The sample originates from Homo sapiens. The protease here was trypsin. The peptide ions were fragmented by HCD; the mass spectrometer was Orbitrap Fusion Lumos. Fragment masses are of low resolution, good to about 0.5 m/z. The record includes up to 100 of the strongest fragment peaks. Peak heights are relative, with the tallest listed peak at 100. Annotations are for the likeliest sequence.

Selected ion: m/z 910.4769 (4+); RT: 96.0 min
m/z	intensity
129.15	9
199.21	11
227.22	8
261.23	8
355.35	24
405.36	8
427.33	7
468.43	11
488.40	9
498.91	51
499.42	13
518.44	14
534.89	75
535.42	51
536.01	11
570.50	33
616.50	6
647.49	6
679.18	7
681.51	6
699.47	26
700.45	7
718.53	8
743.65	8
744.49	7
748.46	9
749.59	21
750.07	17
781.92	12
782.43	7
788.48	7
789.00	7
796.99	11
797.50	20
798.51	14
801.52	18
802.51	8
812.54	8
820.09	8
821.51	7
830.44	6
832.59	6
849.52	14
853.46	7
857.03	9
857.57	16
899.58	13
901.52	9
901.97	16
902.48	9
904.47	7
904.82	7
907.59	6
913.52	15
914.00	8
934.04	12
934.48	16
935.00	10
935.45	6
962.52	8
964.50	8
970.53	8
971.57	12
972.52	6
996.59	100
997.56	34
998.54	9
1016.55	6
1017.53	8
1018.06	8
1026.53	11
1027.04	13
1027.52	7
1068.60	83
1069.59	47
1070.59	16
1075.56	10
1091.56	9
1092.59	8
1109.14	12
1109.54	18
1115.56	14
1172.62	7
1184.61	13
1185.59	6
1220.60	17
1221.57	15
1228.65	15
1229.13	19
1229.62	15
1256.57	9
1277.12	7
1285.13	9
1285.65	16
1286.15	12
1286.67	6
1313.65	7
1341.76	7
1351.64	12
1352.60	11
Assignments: 427.33: b4; 498.91: y9 2+; 570.50: y5; 681.51: y6-H2O; 699.47: y6; 700.45: y6 iso1; 782.43: b8; 857.03: b17 2+; 899.58: y8; 907.59: b18 2+; 913.52: y18 2+; 996.59: y9; 997.56: y9 iso1; 1016.55: b10; 1115.56: b11; 1184.61: y11; 1185.59: y11 iso1; 1228.65: b12; 1313.65: y12; 1341.76: b13
Candidate sequences:
* IKQGSPNGYAVLLATQATPSGLGTEGMPTVEPGLQR - 90%
Modifications: none; Chemical formula: C158H260N44O52S; Monoisotopic mass: 3637.8774 Da; Precursor error: +0.3 ppm; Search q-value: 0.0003; Source protein: Putative RNA-binding protein 15B (RBM15B, Q8NDT2); Taxon: Homo sapiens; Order not shown by the fragments: I1-G4, S5-G8, Y9-A10, A14-A17, P19-T24, G26-M27, T29-V30, P32-R36